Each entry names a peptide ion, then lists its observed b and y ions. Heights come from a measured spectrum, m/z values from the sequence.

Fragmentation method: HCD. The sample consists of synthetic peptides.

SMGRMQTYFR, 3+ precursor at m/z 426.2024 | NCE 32
175.119 14 y1
216.605 1 b4²⁺
219.080 2 b2
243.129 1 y3²⁺
322.187 5 y2
423.202 1 y6²⁺
432.202 1 b4
485.251 7 y3
501.253 1 y7²⁺
529.764 100 y8²⁺
563.243 1 b5
586.298 10 y4
595.284 22 y9²⁺
691.301 1 b6
714.357 4 y5
792.349 1 b7
845.397 5 y6

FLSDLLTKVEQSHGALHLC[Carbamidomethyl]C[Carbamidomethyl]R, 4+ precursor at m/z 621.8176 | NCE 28
175.119 3 y1
261.160 13 b2
348.192 2 b3
373.165 2 y5²⁺
463.219 3 b4
493.737 3 y8²⁺
495.180 3 y3
562.266 2 y9²⁺
599.295 8 y15³⁺
605.782 2 y10²⁺
608.264 3 y4
636.989 8 y16³⁺
669.811 2 y11²⁺
674.684 10 y17³⁺
713.026 10 y18³⁺
734.333 2 y12²⁺
742.037 100 y19³⁺
745.323 2 y5
778.409 2 b14²⁺
779.732 15 y20³⁺
783.867 9 y13²⁺
790.435 4 b7
847.914 5 y14²⁺
858.407 4 y6
898.438 10 y15²⁺
929.444 2 y7
954.980 4 y16²⁺
986.466 2 y8

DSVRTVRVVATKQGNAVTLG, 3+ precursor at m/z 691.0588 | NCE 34
189.123 67 y2
203.066 19 b2
290.171 28 y3
407.730 27 b7²⁺
458.236 10 b4
506.799 16 b9²⁺
542.317 41 b10²⁺
574.320 44 y6
592.841 100 b11²⁺
656.888 65 b12²⁺
707.412 10 y14²⁺
720.918 36 b13²⁺
749.428 43 b14²⁺
806.450 65 b15²⁺
841.968 80 b16²⁺
891.503 69 b17²⁺
942.026 22 b18²⁺

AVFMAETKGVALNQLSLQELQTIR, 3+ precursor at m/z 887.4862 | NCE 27
171.113 8 b2
175.119 23 y1
288.203 9 y2
318.181 20 b3
389.251 19 y3
444.251 4 y7²⁺
449.222 5 b4
500.793 3 y8²⁺
517.309 20 y4
520.259 8 b5
544.309 2 y9²⁺
553.289 3 b11²⁺
600.851 2 y10²⁺
609.831 2 b12²⁺
630.393 19 y5
649.301 5 b6
664.880 2 y11²⁺
666.853 2 b13²⁺
721.902 2 y12²⁺
730.882 24 b14²⁺
750.349 5 b7
759.436 33 y6
787.424 11 b15²⁺
878.444 3 b8
887.482 100 b17²⁺
887.495 100 y7
935.466 8 b9
1000.579 21 y8
1006.579 3 y18²⁺
1016.033 5 b19²⁺
1034.534 23 b10
1071.100 3 y19²⁺
1087.611 69 y9
1105.571 11 b11
1172.139 6 y21²⁺
1200.695 16 y10
1218.655 10 b12
1245.673 4 y22²⁺
1328.753 5 y11
1332.698 8 b13
1442.796 5 y12
1460.757 4 b14
1573.841 3 b15
1773.957 2 b17

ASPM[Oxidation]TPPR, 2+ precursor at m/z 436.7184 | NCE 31
159.076 4 b2
175.119 7 y1
272.172 2 y2
309.157 1 y5²⁺
357.684 100 y6²⁺
369.224 13 y3
401.200 3 y7²⁺
470.272 20 y4
617.308 12 y5
714.360 11 y6

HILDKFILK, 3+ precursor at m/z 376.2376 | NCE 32
147.113 82 y1
187.144 3 y3²⁺
251.150 100 b2
260.197 83 y2
260.678 8 y4²⁺
324.726 5 y5²⁺
364.234 34 b3
373.281 36 y3
377.716 26 b6²⁺
434.258 14 b7²⁺
438.781 3 y7²⁺
479.261 50 b4
520.349 41 y4
607.356 21 b5
648.444 3 y5
754.425 10 b6
763.471 12 y6
867.509 5 b7
876.555 5 y7

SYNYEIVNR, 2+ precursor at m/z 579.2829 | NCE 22
175.119 4 y1
251.103 37 b2
289.162 14 y2
365.146 23 b3
388.230 30 y3
397.214 1 y6²⁺
454.235 18 y7²⁺
501.314 37 y4
528.209 11 b4
535.767 4 y8²⁺
630.357 65 y5
657.251 8 b5
770.336 5 b6
793.420 57 y6
869.404 2 b7
907.463 100 y7
1070.526 1 y8

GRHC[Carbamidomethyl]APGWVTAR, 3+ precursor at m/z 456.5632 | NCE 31
174.106 1 y3²⁺
175.119 20 y1
176.098 4 b3²⁺
214.130 10 b2
223.640 2 y4²⁺
246.156 9 y2
256.113 65 b4²⁺
291.632 43 b5²⁺
316.679 3 y5²⁺
340.158 10 b6²⁺
347.204 67 y3
351.189 27 b3
368.669 17 b7²⁺
393.716 55 y7²⁺
446.272 91 y4
461.709 11 b8²⁺
511.219 27 b4
561.767 1 b10²⁺
582.257 89 b5
632.352 49 y5
689.373 100 y6
736.331 33 b7
786.426 96 y7
857.463 5 y8
922.410 8 b8
1017.493 1 y9

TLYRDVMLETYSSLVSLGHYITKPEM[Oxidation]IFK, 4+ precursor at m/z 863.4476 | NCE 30
147.113 35 y1
215.139 45 b2
440.223 15 b7²⁺
496.765 16 b8²⁺
505.273 17 y8²⁺
561.287 26 b9²⁺
611.810 36 b10²⁺
689.371 12 y18³⁺
711.876 16 y11²⁺
740.387 33 y12²⁺
748.399 19 b6
780.396 43 y6
796.929 15 y13²⁺
840.445 81 y14²⁺
858.117 58 y22³⁺
879.439 57 b7
889.979 60 y15²⁺
908.491 18 y7
923.482 17 b24³⁺
946.521 27 y16²⁺
990.037 58 y17²⁺
992.523 49 b8
1009.539 30 y8
1033.553 100 y18²⁺
1121.566 37 b9
1165.609 41 y20²⁺
1222.614 36 b10

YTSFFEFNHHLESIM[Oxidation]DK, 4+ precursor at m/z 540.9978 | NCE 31
147.113 12 y1
262.140 8 y2
265.118 12 b2
409.175 10 y3
494.742 4 y8²⁺
554.924 26 y13³⁺
563.271 16 y9²⁺
603.947 25 y14³⁺
609.291 16 y5
620.293 3 y10²⁺
632.958 33 y15³⁺
666.640 10 y16³⁺
693.827 48 y11²⁺
738.334 13 y6
758.348 41 y12²⁺
831.883 100 y13²⁺
851.418 16 y7
905.417 29 y14²⁺
948.933 4 y15²⁺
988.477 11 y8

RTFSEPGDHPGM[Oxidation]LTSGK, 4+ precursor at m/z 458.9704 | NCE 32
147.113 37 y1
204.134 25 y2
258.156 28 b2
291.166 32 y3
392.214 23 y4
403.707 33 y8²⁺
404.861 43 y12³⁺
405.224 70 b3
472.237 12 y9²⁺
492.257 100 b4
505.298 10 y5
529.750 6 y10²⁺
558.261 30 y11²⁺
591.270 3 b11²⁺
606.788 92 y12²⁺
621.299 78 b5
652.333 6 y6
664.788 2 b12²⁺
709.355 13 y7
806.408 44 y8